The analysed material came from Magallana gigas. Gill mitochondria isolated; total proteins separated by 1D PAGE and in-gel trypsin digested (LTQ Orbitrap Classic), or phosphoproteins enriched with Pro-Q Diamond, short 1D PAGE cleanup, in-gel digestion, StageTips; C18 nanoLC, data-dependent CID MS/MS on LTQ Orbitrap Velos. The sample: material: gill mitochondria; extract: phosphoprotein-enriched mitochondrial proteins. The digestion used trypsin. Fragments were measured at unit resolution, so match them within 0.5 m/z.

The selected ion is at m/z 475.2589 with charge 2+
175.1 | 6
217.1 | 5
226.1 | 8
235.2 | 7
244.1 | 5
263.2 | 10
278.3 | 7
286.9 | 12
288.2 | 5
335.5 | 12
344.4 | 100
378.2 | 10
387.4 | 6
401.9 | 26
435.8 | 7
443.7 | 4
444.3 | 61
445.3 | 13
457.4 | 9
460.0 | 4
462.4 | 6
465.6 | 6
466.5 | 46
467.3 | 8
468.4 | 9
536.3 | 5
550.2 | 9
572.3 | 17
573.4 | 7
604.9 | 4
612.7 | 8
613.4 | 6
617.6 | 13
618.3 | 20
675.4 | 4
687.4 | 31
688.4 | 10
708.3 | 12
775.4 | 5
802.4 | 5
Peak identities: 175.1 [y1 +R], 288.2 [y2 +L], 387.4 [y3 +V], 444.3 [y4 +G], 572.3 [y5 +K], 286.9 [y5++], 687.4 [y6 +D], 344.4 [y6++], 802.4 [y7 +D], 401.9 [y7++], 263.2 [b2 +FD], 378.2 [b3 +D], 775.4 [b7], 335.5 [y6-H2O++], 235.2 [a2], 466.5 [prec-H2O++], 445.3 [y4 isotope], 573.4 [y5 isotope], 688.4 [y6 isotope]
Match: FDDKGVLR
Estimated confidence: almost certain, 99%
Formula: C42H68N12O13
Explained intensity: 71%
Bonds covered: 7 of 7
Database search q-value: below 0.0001
Neutral mass: 948.503 Da
Order taken from the database: none